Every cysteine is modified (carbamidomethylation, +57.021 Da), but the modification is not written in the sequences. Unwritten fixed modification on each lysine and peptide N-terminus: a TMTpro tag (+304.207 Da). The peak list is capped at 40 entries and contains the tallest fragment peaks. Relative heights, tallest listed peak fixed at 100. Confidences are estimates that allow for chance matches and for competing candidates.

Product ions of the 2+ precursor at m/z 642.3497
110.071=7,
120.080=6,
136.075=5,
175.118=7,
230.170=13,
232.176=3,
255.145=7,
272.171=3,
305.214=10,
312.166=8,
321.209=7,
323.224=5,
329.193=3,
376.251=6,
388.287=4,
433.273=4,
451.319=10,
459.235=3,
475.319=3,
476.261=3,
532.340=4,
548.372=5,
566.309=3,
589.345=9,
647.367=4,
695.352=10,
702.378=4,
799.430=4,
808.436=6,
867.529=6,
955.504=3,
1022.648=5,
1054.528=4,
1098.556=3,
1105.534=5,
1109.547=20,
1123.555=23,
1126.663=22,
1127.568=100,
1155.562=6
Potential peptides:
* SSSELFGPR - 99%
Modifications: only the fixed ones | Formula: C50[13C]7H91N13[15N]2O18 | Calculated monoisotopic mass: 1282.6842 Da | Error: +0.5 ppm | Bonds covered: 6 of 8 | Organism: Mus musculus
Interpreted peaks: 120.08: imm F; 175.12: y1+; 255.15: y2-NH3+; 272.17: y2+; 305.21: cleaved tag; 312.17: y3-NH3+; 329.19: y3+; 459.24: y4-NH3+; 476.26: y4+; 566.31: b3+; 589.35: y5+; 695.35: b4+; 808.44: b5+; 955.50: b6+

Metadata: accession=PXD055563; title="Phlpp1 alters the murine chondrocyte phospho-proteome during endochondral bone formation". Biological source: Mus musculus. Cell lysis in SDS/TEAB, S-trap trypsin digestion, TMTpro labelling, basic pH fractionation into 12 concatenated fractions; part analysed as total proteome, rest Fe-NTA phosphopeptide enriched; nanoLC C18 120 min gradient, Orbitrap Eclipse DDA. The sample: material: chondrocytes; extract: total protein (unenriched); fraction: 02. The peptides come from proteins digested with trypsin.